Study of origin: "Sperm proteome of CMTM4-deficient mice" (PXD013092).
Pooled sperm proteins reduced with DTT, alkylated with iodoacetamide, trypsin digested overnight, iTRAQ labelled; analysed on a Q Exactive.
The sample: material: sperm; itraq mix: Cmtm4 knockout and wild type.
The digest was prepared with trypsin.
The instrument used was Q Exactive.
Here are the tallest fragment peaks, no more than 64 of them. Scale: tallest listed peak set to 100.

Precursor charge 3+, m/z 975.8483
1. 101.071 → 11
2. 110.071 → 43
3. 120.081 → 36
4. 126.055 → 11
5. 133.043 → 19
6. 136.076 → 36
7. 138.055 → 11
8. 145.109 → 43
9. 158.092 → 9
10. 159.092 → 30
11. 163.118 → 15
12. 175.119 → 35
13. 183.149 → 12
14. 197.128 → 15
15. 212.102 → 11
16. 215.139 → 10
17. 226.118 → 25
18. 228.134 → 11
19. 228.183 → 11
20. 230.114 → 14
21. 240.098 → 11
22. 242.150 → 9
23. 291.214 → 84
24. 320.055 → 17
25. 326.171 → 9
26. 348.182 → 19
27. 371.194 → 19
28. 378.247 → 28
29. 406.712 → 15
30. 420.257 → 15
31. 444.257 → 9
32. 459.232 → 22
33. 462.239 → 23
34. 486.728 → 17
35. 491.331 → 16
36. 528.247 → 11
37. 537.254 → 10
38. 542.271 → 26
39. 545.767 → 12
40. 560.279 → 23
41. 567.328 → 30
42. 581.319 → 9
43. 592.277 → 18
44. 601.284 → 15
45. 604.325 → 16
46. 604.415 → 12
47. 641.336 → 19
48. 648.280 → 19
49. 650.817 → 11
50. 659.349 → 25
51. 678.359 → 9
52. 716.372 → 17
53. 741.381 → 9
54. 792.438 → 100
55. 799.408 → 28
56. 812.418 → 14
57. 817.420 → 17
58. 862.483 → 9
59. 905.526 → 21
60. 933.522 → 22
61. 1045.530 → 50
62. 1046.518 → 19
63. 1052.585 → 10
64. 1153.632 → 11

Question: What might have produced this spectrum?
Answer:
- [iTRAQ4plex]-GQETVGTLDLGGASTQITFLPQFEK[iTRAQ4plex]: 0.99

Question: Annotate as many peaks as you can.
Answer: y1 = 291.214 | y2 = 420.257 | y3 = 567.328 | y5 = 792.438 | y6 = 905.526 | y7 = 1052.585 | y8 = 1153.632 | b3 = 459.232 | b4 = 560.279 | b5 = 659.349 | b6 = 716.372 | b7 = 817.420 | b9 = 1045.530 | y4-NH3 = 678.359 | y6-H2O++ = 444.257 | b4-H2O = 542.271 | b5-H2O = 641.336 | b7-H2O = 799.408 | internal TL-H2O = 197.128 | internal TQ-H2O = 212.102 | internal TL = 215.139 | internal PQ = 226.118 | internal LGG = 228.134 | internal TQ = 230.114 | internal QI = 242.150 | Imm-Q = 101.071 | Imm-F = 120.081 | intact tag = 145.109

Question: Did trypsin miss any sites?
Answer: Zero missed sites.

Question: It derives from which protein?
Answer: Ectonucleoside triphosphate diphosphohydrolase 5 (Entpd5, Q9WUZ9), residues 190 to 214.

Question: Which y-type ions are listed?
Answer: y1, y2, y3, y5, y6, y7 and y8.

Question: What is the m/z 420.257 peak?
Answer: The m/z 420.257 peak is y2, meaning the last 2 residues (EK), charge 1+.